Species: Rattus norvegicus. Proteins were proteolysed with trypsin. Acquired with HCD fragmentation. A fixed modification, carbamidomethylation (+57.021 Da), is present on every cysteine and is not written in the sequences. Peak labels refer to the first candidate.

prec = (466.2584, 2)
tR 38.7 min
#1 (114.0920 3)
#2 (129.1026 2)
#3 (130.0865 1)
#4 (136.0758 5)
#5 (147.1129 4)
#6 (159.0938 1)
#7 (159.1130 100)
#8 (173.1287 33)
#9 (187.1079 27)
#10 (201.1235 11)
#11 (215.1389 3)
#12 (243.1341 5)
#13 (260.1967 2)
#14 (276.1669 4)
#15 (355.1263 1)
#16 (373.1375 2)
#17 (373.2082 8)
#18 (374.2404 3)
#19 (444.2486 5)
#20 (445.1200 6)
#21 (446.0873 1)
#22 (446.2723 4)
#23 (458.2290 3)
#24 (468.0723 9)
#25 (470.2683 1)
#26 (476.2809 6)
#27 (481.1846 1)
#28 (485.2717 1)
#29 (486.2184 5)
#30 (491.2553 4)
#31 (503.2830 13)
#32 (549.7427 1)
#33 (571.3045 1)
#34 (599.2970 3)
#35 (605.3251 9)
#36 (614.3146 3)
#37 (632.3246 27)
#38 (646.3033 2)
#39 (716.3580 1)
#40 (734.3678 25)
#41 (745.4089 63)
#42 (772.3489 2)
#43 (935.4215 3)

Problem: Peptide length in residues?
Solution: Peptide length = 8 residues.

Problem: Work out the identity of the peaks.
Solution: {"147.1129": "y1 +K", "260.1967": "y2 +I", "374.2404": "y3 +N", "503.2830": "y4 +E", "632.3246": "y5 +E", "745.4089": "y6 +I", "373.2082": "y6^2", "187.1079": "b2 +SV", "129.1026": "y1-H2O", "130.0865": "y1-NH3", "485.2717": "y4-H2O", "614.3146": "y5-H2O", "159.1130": "a2", "215.1389": "internal IE-CO", "243.1341": "internal IE", "355.1263": "internal EEN-H2O", "373.1375": "internal EEN", "486.2184": "internal IEEN"}

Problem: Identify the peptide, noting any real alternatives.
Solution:
1. SVIEENIK: 99%

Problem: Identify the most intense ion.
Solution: m/z 159.1130 is labelled a2, which refers to the first 2 residues (SV), charge 1+, minus CO.

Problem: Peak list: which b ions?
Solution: b2.